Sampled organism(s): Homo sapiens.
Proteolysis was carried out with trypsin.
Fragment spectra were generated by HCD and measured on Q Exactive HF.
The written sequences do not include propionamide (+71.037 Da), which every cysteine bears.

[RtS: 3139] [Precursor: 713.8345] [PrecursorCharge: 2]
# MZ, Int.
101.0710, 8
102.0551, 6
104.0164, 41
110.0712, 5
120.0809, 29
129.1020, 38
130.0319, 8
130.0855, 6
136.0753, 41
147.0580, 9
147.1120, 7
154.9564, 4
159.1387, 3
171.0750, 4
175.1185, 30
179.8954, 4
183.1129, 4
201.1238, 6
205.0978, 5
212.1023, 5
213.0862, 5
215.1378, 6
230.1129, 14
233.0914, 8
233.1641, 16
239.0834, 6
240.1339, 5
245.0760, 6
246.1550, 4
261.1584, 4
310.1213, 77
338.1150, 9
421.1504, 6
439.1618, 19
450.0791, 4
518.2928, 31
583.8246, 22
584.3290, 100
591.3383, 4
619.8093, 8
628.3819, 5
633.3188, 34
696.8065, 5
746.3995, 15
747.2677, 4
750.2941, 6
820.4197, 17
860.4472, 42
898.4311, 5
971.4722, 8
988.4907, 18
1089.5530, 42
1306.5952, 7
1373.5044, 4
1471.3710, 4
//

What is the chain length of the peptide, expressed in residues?
Residue count: 11.

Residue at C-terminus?
R (arginine).

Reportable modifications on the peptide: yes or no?
No, nothing to report.

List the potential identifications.
CYTQNIDTLER
Estimated confidence: 0.99

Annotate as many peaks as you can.
310.1213,a2
860.4472,y7
1089.5530,y9
136.0753,imm Y
633.3188,y5
518.2928,y4
175.1185,y1
439.1618,b3
988.4907,y8
746.3995,y6
230.1129,internal TQ
147.0580,a1
338.1150,b2
971.4722,y8-NH3
101.0710,imm Q
102.0551,imm E
421.1504,b3-H2O
215.1378,internal TL
212.1023,internal TQ-H2O

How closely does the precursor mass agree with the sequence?
The error is -1.0 ppm relative to the theoretical m/z of 713.8352.

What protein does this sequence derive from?
NAD-dependent protein deacetylase sirtuin-2 (SIRT2, Q8IXJ6), residues 164 to 174.